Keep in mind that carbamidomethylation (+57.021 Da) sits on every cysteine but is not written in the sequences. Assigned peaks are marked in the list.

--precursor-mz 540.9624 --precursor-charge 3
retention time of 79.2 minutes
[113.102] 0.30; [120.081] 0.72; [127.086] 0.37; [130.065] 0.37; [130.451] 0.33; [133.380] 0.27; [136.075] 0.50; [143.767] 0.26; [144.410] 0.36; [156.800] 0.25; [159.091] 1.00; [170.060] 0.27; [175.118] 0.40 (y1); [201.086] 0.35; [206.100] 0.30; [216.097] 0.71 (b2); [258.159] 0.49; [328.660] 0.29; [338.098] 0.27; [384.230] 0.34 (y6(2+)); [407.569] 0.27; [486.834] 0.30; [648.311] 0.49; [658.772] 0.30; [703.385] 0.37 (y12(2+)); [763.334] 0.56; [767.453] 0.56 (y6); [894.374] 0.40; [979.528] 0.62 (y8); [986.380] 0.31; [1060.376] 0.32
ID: SQLAELPDTHQLLR (0.75)
Neutral mass: 1619.865 Da

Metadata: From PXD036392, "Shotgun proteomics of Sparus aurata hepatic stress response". Sample source (organism): Sparus aurata. Cleaved with trypsin. For these measurements the instrument was Q Exactive.